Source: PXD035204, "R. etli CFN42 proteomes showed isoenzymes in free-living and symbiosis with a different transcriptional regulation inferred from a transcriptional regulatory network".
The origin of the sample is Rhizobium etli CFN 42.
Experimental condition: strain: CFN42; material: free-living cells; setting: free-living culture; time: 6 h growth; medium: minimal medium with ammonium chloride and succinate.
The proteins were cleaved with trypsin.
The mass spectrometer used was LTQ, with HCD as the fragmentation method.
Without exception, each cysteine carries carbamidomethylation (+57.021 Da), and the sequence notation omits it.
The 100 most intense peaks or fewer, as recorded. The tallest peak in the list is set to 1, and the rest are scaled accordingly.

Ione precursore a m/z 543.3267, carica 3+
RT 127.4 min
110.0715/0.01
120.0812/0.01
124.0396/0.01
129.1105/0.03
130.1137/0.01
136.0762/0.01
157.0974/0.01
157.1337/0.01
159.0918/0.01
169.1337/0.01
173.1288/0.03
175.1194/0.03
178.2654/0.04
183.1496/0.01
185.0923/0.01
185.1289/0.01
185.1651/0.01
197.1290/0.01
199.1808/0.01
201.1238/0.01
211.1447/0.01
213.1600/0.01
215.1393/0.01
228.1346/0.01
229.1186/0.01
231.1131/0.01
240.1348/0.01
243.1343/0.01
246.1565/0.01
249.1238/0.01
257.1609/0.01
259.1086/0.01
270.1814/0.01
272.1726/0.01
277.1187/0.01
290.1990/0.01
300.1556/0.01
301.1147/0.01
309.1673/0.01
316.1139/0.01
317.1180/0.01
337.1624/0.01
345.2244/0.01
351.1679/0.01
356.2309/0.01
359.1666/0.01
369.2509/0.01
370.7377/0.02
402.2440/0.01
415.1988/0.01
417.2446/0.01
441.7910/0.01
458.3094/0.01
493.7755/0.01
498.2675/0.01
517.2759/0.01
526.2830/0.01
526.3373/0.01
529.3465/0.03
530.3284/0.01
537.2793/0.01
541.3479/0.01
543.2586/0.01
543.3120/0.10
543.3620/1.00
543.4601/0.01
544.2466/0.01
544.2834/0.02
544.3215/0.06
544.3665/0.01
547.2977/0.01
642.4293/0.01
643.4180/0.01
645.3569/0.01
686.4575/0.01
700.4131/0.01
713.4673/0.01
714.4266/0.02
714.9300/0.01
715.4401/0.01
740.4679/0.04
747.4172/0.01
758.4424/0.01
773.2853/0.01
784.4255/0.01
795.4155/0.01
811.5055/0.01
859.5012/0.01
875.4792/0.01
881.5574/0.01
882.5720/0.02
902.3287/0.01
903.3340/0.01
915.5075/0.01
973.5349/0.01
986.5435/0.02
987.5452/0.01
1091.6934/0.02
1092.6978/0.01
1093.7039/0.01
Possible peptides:
#1 SLAAGHPLPAAIALVAR [confident]
Modified residues: none
Error: +0.8 ppm
Intensity explained: 14%
Cleavages seen: 10 of 16
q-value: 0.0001
Measured neutral mass: 1626.958 Da
Stretches of unproven order: S1-L2, A3-H6, P7-L8, P9-A10
Fragment matches: immonium H at 110.0715; a2 at 173.1288; y1 at 175.1194; b2 at 201.1238; int(PAA) at 240.1348; y2 at 246.1565; int(AAGH) at 337.1624; y3 at 345.2244; int(AIAL) at 369.2509; y4 at 458.3094; b11^2 at 493.7755; y5 at 529.3465; b6 at 537.2793; y6 at 642.4293; y7 at 713.4673; y15^2 at 714.4266; y15^2 13C at 714.9300; b8 at 747.4172; y9 at 881.5574; b10 at 915.5075; b11 at 986.5435; b11 13C at 987.5452; y11 at 1091.6934; y11 13C at 1092.6978; y11 13C2 at 1093.7039
Likely co-fragmented peptide: EFAPLIIER, 2+, precursor 544.31. Ions: b2 at 277.1187; y3 at 417.2446; y4 at 530.3284; y5 at 643.4180; y6 at 740.4679; y7 at 811.5055